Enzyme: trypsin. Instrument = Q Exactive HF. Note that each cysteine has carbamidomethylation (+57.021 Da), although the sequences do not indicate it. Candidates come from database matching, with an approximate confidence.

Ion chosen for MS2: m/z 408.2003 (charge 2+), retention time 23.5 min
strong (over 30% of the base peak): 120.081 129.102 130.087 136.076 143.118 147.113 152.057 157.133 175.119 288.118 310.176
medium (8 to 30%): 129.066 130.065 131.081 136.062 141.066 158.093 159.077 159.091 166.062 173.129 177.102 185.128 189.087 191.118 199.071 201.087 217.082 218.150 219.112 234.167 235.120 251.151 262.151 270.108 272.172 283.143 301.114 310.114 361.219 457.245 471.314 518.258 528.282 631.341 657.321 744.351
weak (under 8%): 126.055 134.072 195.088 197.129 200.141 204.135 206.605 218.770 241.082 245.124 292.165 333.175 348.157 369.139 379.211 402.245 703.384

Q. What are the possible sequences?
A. ASEAFYK, probability 99%

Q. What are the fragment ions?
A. 120.081 = Imm-F; 129.102 = y1-H2O+; 130.087 = y1-NH3+; 131.081 = a2+; 136.076 = Imm-Y; 141.066 = b2-H2O+; 147.113 = y1+; 159.077 = b2+; 189.087 = internal SE-CO; 191.118 = internal AF-CO; 199.071 = internal SE-H2O; 201.087 = internal EA; 217.082 = internal SE; 219.112 = internal AF; 270.108 = b3-H2O+; 288.118 = b3+; 292.165 = y2-H2O+; 310.176 = y2+; 348.157 = internal EAF; 457.245 = y3+; 528.282 = y4+; 657.321 = y5+; 744.351 = y6+